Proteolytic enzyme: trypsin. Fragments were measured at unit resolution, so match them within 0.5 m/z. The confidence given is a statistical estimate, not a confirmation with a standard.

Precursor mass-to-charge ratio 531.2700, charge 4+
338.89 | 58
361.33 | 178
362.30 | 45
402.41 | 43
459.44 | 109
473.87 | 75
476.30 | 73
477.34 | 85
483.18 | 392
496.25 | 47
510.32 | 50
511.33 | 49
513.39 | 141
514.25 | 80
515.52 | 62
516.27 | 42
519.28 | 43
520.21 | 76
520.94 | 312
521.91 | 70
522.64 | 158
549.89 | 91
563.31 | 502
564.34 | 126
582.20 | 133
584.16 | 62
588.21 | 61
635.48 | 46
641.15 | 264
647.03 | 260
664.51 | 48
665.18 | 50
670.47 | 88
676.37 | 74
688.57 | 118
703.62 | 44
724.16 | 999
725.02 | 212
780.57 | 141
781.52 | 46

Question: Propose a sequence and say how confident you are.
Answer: LAQKEQEKYEQALSDWR
Certainty: 99%
Other candidates: none

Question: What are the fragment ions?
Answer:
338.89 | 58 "?"
361.33 | 178 "y2"
362.30 | 45 "y2 M+1"
402.41 | 43 "?"
459.44 | 109 "b11+++ or y3-NH3"
473.87 | 75 "?"
476.30 | 73 "y3"
477.34 | 85 "?"
483.18 | 392 "b12+++"
496.25 | 47 "?"
510.32 | 50 "?"
511.33 | 49 "?"
513.39 | 141 "?"
514.25 | 80 "?"
515.52 | 62 "?"
516.27 | 42 "?"
519.28 | 43 "?"
520.21 | 76 "?"
520.94 | 312 "b13+++"
521.91 | 70 "?"
522.64 | 158 "?"
549.89 | 91 "b14+++"
563.31 | 502 "y4"
564.34 | 126 "y4 M+1"
582.20 | 133 "?"
584.16 | 62 "?"
588.21 | 61 "?"
635.48 | 46 "?"
641.15 | 264 "?"
647.03 | 260 "y15+++"
664.51 | 48 "?"
665.18 | 50 "?"
670.47 | 88 "a6 or y16+++"
676.37 | 74 "y5"
688.57 | 118 "b11++"
703.62 | 44 "?"
724.16 | 999 "b12++"
725.02 | 212 "?"
780.57 | 141 "b13++"
781.52 | 46 "?"